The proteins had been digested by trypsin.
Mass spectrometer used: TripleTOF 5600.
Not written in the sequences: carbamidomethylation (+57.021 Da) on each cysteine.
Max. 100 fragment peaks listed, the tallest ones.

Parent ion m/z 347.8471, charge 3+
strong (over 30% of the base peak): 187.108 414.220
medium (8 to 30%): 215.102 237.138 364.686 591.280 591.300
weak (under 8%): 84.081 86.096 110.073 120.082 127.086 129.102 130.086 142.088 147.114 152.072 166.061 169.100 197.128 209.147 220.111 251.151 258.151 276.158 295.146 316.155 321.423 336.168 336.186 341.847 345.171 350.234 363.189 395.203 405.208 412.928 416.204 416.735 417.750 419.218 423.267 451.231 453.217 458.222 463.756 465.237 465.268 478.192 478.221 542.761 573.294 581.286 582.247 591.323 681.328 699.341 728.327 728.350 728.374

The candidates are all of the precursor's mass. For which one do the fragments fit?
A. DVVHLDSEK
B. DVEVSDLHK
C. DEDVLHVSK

Option A. b and y ions matched: 11 for A, 4 for B and 2 for C.

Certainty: 99%
What each peak is: 147.11 (y1); 276.16 (y2); 363.19 (y3); 478.22 (y4); 591.30 (y5); 728.35 (y6); 364.69 (y6++); 414.22 (y7++); 463.76 (y8++); 215.10 (b2); 451.23 (b4); 129.10 (y1-H2O); 130.09 (y1-NH3); 258.15 (y2-H2O); 345.17 (y3-H2O); 573.29 (y5-H2O); 405.21 (y7-H2O++); 187.11 (a2); 341.85 (prec-H2O+++); 237.14 (int(VH)); 251.15 (int(HL)); 84.08 (K-NH3 immonium); 86.10 (L/I immonium); 110.07 (H immonium)